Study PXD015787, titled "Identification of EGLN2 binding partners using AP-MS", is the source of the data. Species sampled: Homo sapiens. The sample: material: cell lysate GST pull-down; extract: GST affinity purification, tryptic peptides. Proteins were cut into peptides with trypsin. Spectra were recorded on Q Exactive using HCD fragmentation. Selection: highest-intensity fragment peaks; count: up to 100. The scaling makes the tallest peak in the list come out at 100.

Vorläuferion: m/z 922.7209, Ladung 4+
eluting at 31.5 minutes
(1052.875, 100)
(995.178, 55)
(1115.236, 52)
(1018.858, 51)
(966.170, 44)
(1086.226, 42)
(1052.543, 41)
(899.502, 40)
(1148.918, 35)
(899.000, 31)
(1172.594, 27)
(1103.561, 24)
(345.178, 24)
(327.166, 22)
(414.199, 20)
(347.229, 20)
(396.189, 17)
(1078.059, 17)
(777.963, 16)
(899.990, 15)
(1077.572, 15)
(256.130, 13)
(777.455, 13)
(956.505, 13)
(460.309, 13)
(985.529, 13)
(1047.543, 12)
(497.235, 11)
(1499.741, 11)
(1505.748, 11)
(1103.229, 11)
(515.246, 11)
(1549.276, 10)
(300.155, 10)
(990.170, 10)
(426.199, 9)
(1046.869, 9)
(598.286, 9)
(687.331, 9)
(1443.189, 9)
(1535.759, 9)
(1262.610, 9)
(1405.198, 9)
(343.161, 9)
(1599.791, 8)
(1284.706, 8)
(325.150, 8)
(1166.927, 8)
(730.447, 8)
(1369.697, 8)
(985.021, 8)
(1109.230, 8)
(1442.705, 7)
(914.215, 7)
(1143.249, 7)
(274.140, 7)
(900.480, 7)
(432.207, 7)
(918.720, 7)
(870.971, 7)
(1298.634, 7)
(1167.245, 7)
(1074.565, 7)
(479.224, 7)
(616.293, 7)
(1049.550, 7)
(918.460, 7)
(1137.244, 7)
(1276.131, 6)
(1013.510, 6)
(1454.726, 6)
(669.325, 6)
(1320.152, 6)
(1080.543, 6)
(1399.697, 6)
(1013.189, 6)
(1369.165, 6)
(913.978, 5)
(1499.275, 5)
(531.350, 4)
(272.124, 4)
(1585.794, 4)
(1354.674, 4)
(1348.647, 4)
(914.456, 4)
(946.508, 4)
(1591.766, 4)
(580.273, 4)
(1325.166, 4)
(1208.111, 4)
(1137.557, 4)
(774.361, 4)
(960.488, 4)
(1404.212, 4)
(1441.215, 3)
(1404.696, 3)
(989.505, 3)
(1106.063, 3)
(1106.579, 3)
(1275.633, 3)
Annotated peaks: 347.229 (y3 +VTK), 460.309 (y4 +L), 531.350 (y5 +A), 730.447 (y8 +GAA), 1284.706 (y13), 777.455 (y15²⁺ +LR), 899.000 (y18²⁺ +GGE), 985.021 (y19²⁺ +D[+57.0215]), 1077.572 (y21²⁺ +GQ), 1106.063 (y22²⁺ +G), 1208.111 (y24²⁺ +GF), 966.170 (y28³⁺), 995.178 (y29³⁺ +S), 1018.858 (y30³⁺ +A), 1052.543 (y31³⁺ +T), 1086.226 (y32³⁺ +T), 1115.236 (y33³⁺ +S), 1148.918 (y34³⁺ +T), 1172.594 (y35³⁺ +A), 345.178 (b4), 432.207 (b5 +S), 1591.766 (b17), 327.166 (b4-H2O), 414.199 (b5-H2O), 515.246 (b6-H2O), 616.293 (b7-H2O), 687.331 (b8-H2O), 774.361 (b9-H2O), 1298.634 (b26-H2O²⁺), 918.460 (prec-NH3⁴⁺), 256.130 (internal ASP), 274.140 (internal TAT), 300.155 (internal GEL), 777.963 (y15²⁺+i), 899.502 (y18²⁺+i), 985.529 (y19²⁺+i), 1052.875 (y31³⁺+i)
Candidate: ATATSTTASPLRDGFGGQD[+57.0215]GGELRPLQSEGAAALVTK
Estimated probability: 0.35
Next best: ATATSTTASPLRD[+57.0215]GFGGQDGGELRPLQSEGAAALVTK, 0.25; ATATSTTASPLRDGFGGQDGGE[+57.0215]LRPLQSEGAAALVTK, 0.10